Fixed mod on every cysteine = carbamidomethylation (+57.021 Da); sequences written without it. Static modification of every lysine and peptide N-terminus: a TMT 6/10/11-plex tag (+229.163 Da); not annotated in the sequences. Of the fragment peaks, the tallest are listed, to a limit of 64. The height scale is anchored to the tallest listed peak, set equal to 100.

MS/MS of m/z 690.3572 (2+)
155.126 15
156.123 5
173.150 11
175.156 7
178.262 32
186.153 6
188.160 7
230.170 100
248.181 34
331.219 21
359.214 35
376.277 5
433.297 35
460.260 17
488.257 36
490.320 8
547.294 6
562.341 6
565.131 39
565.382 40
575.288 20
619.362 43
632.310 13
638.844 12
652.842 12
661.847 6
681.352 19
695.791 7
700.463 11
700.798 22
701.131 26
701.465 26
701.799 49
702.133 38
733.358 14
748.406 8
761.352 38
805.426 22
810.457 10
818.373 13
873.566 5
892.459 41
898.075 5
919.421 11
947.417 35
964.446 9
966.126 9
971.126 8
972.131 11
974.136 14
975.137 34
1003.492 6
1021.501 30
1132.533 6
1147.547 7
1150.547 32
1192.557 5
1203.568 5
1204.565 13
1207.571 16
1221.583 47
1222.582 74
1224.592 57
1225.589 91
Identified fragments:
y2 +KG	433.297
y3 +E	562.341
y4 +G	619.362
y5 +E	748.406
y6 +G	805.426
y7 +S	892.459
y8 +E	1021.501
b1 +E	359.214
b2 +E	488.257
b3 +S	575.288
b4 +G	632.310
b5 +E	761.352
b6 +G	818.373
b7 +E	947.417
b8^2 +K	652.842
y8-H2O	1003.492
a1	331.219
a2	460.260
a3	547.294
a5	733.358
a7	919.421
precursor-H2O^2	681.352
whole tag	230.170
Candidate peptides:
1) EESGEGEKG 99%
Modifications: only the fixed ones
Theoretical neutral mass: 1378.6982 Da
Cleavages seen: 8 of 8
Residues the ladder does not order: none

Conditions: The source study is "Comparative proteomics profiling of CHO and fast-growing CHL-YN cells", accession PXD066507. Biological source: Cricetulus griseus. Experimental condition: tmt channels: CHO-K1-IgG cells, CHL-YN-IgG cells, lung tissue (triplicates); fraction: 24. Digestion enzyme: trypsin. Instrument used: Orbitrap Fusion Lumos. Fragmentation used: HCD.